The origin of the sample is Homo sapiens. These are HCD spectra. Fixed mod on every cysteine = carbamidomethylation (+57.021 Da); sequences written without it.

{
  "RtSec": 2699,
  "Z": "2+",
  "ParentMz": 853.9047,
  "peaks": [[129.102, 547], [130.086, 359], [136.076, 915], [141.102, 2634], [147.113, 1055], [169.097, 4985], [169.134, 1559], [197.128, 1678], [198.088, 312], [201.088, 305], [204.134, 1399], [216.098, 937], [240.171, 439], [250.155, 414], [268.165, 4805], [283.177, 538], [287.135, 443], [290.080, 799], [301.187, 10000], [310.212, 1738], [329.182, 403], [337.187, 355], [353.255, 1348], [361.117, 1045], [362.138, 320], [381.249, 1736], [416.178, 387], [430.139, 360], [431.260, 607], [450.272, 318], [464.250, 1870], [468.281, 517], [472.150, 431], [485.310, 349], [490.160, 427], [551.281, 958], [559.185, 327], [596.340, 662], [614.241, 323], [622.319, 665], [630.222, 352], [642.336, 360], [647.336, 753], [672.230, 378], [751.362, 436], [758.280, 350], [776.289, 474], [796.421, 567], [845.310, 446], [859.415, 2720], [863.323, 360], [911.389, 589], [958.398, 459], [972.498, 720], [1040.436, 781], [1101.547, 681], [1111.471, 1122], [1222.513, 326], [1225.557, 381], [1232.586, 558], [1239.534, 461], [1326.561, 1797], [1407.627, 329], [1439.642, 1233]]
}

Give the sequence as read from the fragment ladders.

The precursor at m/z 853.9047 with charge 2+ has a neutral mass of 1705.795 Da.

y series, read from the C-terminus, beginning at water plus a proton (19.018):
y1 147.113: +128.095 = K
y2 204.134: +57.021 = G
y3 301.187: +97.053 = P
y4 464.250: +163.063 = Y
y5 551.281: +87.031 = S
y6 622.319: +71.038 = A
y7 751.362: +129.043 = E
y8 911.389: +160.027 = C(+57.02)
y9 1040.436: +129.047 = E
y10 1111.471: +71.035 = A
y11 1239.534: +128.063 = Q
y12 1326.561: +87.027 = S
y13 1439.642: +113.081 = L/I
Step from the final y ion to the whole peptide (MH+): 267.16 = a gap, not read here

b series read N-terminus first; origin at a proton (1.007):
b2 169.097: +168.090 = a gap (could be A + P, in either order)
b3 268.165: +99.068 = V
b4 381.249: +113.084 = L/I
b5 468.281: +87.032 = S
b6 596.340: +128.059 = Q
b8 796.421: +200.081 = a gap (could be A + E, in either order)

These steps get as far as <gap 168.090>VLSQAECEASYPGK, leaving the gaps open. Read L as L or I.

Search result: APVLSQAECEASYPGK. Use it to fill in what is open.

AP weighs 168.090, for the gap of 168.090.
The peptide's calculated mass is 1705.798 Da.

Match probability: 99%
Assignments: y(1) +K at 147.113; y(2) +G at 204.134; y(3) +P at 301.187; y(4) +Y at 464.250; y(5) +S at 551.281; y(6) +A at 622.319; y(7) +E at 751.362; y(8) +C at 911.389; y(9) +E at 1040.436; y(10) +A at 1111.471; y(11) +Q at 1239.534; y(12) +S at 1326.561; y(13) +L at 1439.642; b(2) +AP at 169.097; b(3) +V at 268.165; b(4) +L at 381.249; b(5) +S at 468.281; b(6) +Q at 596.340; b(8) +AE at 796.421; y(1)-18 at 129.102; y(1)-17 at 130.086; y(3)-18 at 283.177; y(11)-17 at 1222.513; b(3)-18 at 250.155; b(5)-18 at 450.272; b(12)-18 at 1225.557; a(2) at 141.102; a(3) at 240.171; a(4) at 353.255; internal PV-28 at 169.134; internal PV at 197.128; internal SQ-18 at 198.088; internal AE at 201.088; internal SQ at 216.098; internal SQA at 287.135; internal EC at 290.080; internal PVL at 310.212; internal LSQ at 329.182; internal AEC at 361.117; internal SQAE at 416.178; internal AECE at 490.160; Imm-Y at 136.076